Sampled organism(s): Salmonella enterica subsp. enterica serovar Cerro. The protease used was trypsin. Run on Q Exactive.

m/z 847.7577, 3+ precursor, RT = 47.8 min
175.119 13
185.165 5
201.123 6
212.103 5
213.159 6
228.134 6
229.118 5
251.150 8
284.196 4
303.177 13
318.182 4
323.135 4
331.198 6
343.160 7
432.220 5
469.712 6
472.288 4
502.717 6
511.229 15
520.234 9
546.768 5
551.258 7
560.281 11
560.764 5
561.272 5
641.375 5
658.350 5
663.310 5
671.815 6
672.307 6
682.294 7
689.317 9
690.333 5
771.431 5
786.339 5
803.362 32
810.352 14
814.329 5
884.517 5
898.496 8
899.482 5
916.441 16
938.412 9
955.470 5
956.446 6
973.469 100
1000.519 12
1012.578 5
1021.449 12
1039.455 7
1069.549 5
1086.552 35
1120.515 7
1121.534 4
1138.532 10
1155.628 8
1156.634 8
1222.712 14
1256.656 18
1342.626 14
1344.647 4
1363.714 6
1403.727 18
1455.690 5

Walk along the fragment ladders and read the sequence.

The precursor is at m/z 847.7577, its charge is 3+, and its neutral mass is 2540.251 Da.

y ions: C-terminus first, starting mass water plus a proton (19.018):
y1 175.119: +156.101 = R
y2 303.177: +128.058 = Q
y3 432.220: +129.043 = E
y4 560.281: +128.061 = Q
y5 689.317: +129.036 = E
y6 803.362: +114.045 = N
y7 916.441: +113.079 = L/I
y8 973.469: +57.028 = G
y9 1086.552: +113.083 = L/I
y11 1256.656: +170.104 = a gap that fits A + V, or G + L/I (order open)
y12 1403.727: +147.071 = F
End of the y ladder to MH+: 1137.53 = an unassigned stretch

Reading the b ions from the N-terminus, with a proton (1.007) as the start:
b2 251.150: +250.143 = a gap that fits H + L/I (order open)
b? 551.258: +300.108 = a gap that fits H + Y, or N + W (order open)
b? 682.294: +131.036 = M
b? 810.352: +128.058 = Q
b? 938.412: +128.060 = Q
b? 1039.455: +101.043 = T
b? 1138.532: +99.077 = V
b? 1342.626: +204.094 = a gap that fits F + G (order open)
b? 1455.690: +113.064 = L/I

Given the precursor mass, the b ion at 1342.626 and the y ion at 1256.656 break bonds that are 57.02 apart: G

So far the sequence reads <250.143><300.108>MQQTVFGLLGLNEQEQR, with masses in place of the unread parts. Read L as L or I.

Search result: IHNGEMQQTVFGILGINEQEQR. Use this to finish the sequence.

- IH: calculated 250.143, observed 250.143
- NGE: calculated 300.107, observed 300.108
Total: 2540.244 Da calculated, 2540.251 Da from the precursor.

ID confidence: 99%
Fragment annotation: y1 at 175.119; y2 at 303.177; y3 at 432.220; y4 at 560.281; y5 at 689.317; y6 at 803.362; y7 at 916.441; y8 at 973.469; y9 at 1086.552; y11 at 1256.656; y12 at 1403.727; b2 at 251.150; b5 at 551.258; b6 at 682.294; b7 at 810.352; b8 at 938.412; b8++ at 469.712; b9 at 1039.455; b9++ at 520.234; b10 at 1138.532; b12 at 1342.626; b12++ at 671.815; b13 at 1455.690; y6-NH3 at 786.339; y8-H2O at 955.470; y8-NH3 at 956.446; b9-H2O at 1021.449; b9-H2O++ at 511.229; b10-H2O at 1120.515; b10-H2O++ at 560.764; int TV at 201.123; int IN at 228.134; int GIL at 284.196; int FGI at 318.182